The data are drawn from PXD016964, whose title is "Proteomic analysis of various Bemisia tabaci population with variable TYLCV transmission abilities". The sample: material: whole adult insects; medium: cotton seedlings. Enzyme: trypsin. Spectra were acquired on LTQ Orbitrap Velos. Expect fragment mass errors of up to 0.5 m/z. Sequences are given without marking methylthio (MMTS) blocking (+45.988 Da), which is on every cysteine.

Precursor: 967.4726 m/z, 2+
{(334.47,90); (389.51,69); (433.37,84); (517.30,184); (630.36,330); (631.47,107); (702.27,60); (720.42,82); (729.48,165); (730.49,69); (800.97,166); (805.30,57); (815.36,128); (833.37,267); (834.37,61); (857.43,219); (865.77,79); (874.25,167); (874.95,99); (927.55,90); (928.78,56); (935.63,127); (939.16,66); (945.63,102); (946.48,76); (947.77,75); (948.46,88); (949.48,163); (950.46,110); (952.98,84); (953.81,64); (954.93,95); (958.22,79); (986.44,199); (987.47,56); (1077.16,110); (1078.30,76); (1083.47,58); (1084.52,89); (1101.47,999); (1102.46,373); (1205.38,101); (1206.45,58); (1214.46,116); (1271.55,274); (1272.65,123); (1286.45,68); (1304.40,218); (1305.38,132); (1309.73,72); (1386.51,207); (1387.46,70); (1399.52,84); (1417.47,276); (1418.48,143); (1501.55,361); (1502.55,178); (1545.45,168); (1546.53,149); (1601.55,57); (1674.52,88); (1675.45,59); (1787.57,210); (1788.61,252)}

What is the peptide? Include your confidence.
DAFVDDGIDEQVLQELK
Confidence in the match: very high
Alternative assignments: none

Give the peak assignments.
517.30 is y4, 630.36 is y5, 631.47 is y5 iso1, 702.27 is b7-H2O, 720.42 is b7, 729.48 is y6, 730.49 is y6 iso1, 800.97 is y14++, 805.30 is a8, 815.36 is b8-H2O, 833.37 is b8, 834.37 is b8 iso1, 857.43 is y7, 874.25 is y15++, 948.46 is b9, 958.22 is precursor-H2O++, 986.44 is y8, 987.47 is y8 iso1, 1077.16 is b10, 1078.30 is b10 iso1, 1083.47 is y9-H2O, 1084.52 is y9-NH3, 1101.47 is y9, 1102.46 is y9 iso1, 1205.38 is b11, 1206.45 is b11 iso1, 1214.46 is y10, 1271.55 is y11, 1272.65 is y11 iso1, 1286.45 is b12-H2O, 1304.40 is b12, 1305.38 is b12 iso1, 1386.51 is y12, 1387.46 is y12 iso1, 1399.52 is b13-H2O, 1417.47 is b13, 1418.48 is b13 iso1, 1501.55 is y13, 1502.55 is y13 iso1, 1545.45 is b14, 1546.53 is b14 iso1, 1674.52 is b15, 1675.45 is b15 iso1, 1787.57 is b16, 1788.61 is b16 iso1

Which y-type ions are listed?
y4, y5, y6, y7, y8, y9, y10, y11, y12, y13, y14 and y15.